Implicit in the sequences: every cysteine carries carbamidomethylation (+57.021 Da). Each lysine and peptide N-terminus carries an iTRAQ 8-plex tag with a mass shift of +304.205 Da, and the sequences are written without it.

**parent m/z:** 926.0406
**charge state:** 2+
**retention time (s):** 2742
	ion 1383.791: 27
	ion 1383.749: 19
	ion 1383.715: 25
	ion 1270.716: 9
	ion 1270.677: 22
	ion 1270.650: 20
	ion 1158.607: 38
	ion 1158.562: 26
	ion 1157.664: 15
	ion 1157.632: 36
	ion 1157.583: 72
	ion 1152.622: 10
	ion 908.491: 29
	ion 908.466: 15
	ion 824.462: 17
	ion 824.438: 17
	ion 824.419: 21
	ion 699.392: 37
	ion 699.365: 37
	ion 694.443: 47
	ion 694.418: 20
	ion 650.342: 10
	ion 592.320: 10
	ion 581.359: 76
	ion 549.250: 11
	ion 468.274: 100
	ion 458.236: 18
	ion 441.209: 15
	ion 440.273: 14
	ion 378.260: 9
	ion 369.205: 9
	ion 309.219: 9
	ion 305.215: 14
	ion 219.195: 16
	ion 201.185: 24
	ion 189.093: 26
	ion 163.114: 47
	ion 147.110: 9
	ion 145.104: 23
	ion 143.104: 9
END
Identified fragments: 458.236: y4 | 699.365: y6 | 1157.583: y10 | 1270.677: y11 | 1383.749: y12 | 468.274: b1 | 581.359: b2 | 694.443: b3 | 441.209: y4-17 | 440.273: a1
First choice: YIIPVFDQLPGER
Assignment confidence: fairly high
PTMs: only the fixed ones
Precursor mass error: +22.8 ppm
Explained intensity: 42%
Bonds covered: 5 of 12
Species: Arachis hypogaea
Neutral mass: 1850.067 Da

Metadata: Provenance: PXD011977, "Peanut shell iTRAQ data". The biological source of the sample is Arachis hypogaea. Recorded for this sample: run type: fraction series; material: shell; extract: high-pH reversed-phase peptide fraction; itraq channels: mixed treatment conditions. Enzymatic digestion was performed using trypsin. The spectra were recorded on TripleTOF 5600.